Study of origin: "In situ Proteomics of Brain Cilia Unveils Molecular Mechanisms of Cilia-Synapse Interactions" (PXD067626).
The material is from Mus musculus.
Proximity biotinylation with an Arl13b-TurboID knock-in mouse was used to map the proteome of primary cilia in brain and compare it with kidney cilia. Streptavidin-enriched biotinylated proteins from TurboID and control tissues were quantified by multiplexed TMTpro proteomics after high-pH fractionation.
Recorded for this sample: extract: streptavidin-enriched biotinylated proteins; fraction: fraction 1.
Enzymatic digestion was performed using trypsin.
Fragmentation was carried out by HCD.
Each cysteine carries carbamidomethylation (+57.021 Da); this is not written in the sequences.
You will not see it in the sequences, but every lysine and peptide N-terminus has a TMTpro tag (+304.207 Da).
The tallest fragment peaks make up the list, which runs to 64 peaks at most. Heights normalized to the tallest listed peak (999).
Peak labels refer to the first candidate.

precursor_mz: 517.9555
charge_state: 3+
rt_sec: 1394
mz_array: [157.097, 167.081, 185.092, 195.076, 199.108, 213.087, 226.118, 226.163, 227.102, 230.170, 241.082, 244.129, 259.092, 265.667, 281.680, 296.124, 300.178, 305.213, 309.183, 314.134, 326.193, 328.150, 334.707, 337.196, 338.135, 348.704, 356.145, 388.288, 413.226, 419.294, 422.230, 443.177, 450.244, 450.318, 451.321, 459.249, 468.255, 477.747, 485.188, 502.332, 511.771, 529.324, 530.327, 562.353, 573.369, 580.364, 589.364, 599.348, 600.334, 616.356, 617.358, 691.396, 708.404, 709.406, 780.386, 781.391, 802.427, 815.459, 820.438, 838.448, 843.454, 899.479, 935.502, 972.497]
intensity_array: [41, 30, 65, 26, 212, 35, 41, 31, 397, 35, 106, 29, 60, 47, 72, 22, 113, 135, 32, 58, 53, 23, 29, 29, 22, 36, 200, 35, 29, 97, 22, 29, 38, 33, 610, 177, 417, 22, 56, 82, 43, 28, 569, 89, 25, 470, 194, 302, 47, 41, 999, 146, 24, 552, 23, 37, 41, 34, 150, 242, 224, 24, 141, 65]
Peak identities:
- y1+ +K, 451.321
- y1++, 226.163
- y2+ +E, 580.364
- y3+ +E, 709.406
- y4+ +E, 838.448
- y5+ +P, 935.502
- y5++, 468.255
- y6++ +S, 511.771
- b2+ +PQ, 530.327
- b3+ +S, 617.358
- b5+ +PE, 843.454
- b6+ +E, 972.497
- y2-H2O+, 562.353
- y2-H2O++, 281.680
- y3-H2O+, 691.396
- y4-H2O+, 820.438
- y5-H2O++, 459.249
- b3-H2O+, 599.348
- b3-NH3+, 600.334
- a2+, 502.332
- a3+, 589.364
- a5+, 815.459
- internal-SP-CO, 157.097
- internal-SP-H2O, 167.081
- internal-SP, 185.092
- internal-PE-CO, 199.108
- internal-PE, 227.102
- internal-EE-H2O, 241.082
- internal-EE, 259.092
- internal-SPE-H2O, 296.124
- internal-SPE, 314.134
- internal-PEE-H2O, 338.135
- internal-PEE, 356.145
- internal-SPEE, 443.177
- internal-PEEE, 485.188
- cleaved tag, 305.213
First choice: PQSPEEEK 99%
PTMs: only the fixed ones
Calculated monoisotopic mass: 1550.8437 Da
Intensity explained: 87%
From protein: Zinc transporter SLC39A7 (Slc39a7, Q31125)
Residues: 310-317
Species: Mus musculus
Precursor neutral mass: 1550.845 Da